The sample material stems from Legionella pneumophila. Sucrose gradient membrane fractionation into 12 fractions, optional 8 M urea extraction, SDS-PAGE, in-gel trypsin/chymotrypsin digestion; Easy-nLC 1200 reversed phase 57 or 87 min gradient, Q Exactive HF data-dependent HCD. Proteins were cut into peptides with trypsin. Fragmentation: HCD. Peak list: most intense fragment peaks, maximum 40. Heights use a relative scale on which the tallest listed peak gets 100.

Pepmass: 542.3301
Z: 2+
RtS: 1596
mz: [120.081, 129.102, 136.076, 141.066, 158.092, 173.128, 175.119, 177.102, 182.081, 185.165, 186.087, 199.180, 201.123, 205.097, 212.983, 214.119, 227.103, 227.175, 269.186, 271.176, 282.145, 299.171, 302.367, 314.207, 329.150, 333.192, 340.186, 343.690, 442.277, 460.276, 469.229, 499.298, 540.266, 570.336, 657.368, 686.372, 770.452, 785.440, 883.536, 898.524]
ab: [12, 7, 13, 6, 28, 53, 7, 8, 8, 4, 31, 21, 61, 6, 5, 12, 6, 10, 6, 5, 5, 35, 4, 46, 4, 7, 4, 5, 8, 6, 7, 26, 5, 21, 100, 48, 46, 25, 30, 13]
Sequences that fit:
#1 SILISAGPAVR (prob. 0.99)
PTMs: none
Calculated mass: 1082.6448 Da
Bonds covered: 7 of 10
Species: Legionella pneumophila
Residues the ladder does not order: S1-I2, P8-V10
What each peak is:
| m/z | ion |
|---|---|
| 657.368 | y7+ |
| 201.123 | b2+ |
| 173.128 | a2+ |
| 770.452 | y8+ |
| 314.207 | b3+ |
| 883.536 | y9+ |
| 158.092 | y1-NH3+ |
| 499.298 | y5+ |
| 570.336 | y6+ |
| 199.180 | internal-IL-CO |
| 227.175 | internal-IL |
| 442.277 | y4+ |
| 175.119 | y1+ |
Likely interfering peptide: NAIVPELEAK, charge 2, m/z 542.31; its peaks: b2+ 186.087, b3+ 299.171, y4+ 460.276, y6+ 686.372, y7+ 785.440, y8+ 898.524